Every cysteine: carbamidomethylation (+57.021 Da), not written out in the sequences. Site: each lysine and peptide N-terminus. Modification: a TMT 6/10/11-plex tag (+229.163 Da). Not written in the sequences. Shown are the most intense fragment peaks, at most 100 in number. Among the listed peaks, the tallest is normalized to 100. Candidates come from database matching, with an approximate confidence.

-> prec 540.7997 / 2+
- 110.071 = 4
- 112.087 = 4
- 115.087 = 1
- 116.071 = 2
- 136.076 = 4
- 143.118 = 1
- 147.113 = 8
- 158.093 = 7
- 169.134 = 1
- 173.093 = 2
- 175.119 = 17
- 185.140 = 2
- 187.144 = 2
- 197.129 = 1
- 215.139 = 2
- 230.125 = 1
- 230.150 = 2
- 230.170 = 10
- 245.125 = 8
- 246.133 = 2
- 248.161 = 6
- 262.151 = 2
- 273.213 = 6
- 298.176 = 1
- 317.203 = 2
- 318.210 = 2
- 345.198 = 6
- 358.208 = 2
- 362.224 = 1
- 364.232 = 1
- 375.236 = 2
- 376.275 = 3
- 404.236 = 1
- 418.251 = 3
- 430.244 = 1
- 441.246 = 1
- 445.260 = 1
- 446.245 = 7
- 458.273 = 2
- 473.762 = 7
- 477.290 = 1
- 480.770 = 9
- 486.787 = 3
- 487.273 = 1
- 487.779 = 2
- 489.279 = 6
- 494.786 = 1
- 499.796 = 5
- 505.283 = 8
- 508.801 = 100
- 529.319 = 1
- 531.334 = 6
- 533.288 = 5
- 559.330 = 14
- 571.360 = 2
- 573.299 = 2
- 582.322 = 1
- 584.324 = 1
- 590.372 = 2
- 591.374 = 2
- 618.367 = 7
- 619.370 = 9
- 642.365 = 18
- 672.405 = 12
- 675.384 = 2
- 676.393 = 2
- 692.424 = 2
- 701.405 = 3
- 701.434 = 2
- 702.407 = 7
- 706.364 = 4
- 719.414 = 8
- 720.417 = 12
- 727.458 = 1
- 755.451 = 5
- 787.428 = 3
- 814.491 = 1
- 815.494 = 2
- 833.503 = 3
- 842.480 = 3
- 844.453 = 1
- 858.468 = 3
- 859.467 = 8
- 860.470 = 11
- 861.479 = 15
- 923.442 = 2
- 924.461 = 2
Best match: DTLM(+15.99)ISR
Assignment confidence: 0.98
Alternatives: none found
Calculated monoisotopic mass: 1079.5848 Da | Error: +0.1 ppm | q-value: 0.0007
Peak annotations:
112.087 → Imm-R-NH3
158.093 → y1-NH3
175.119 → y1
230.170 → cleaved tag
245.125 → y2-NH3
262.151 → y2
317.203 → a1
345.198 → b1
358.208 → y3-NH3
375.236 → y3
418.251 → a2
446.245 → b2
458.273 → y4-CH4SO
508.801 → prec-CH4SO(2+)
531.334 → a3
559.330 → b3
571.360 → y5-CH4SO
642.365 → b4-CH4SO
672.405 → y6-CH4SO
706.364 → b4
755.451 → b5-CH4SO
842.480 → b6-CH4SO

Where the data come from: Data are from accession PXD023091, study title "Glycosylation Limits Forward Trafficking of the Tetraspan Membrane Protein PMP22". This one is from Homo sapiens. Recorded for this sample: strain: HEK293; material: cell lysate; treatment: anti-myc co-immunoprecipitation (PMP22 bait); extract: anti-myc immunoprecipitate; method: TMT 6-plex, MudPIT LC-MS/MS. The proteins underwent trypsin digestion. Fragmented by HCD.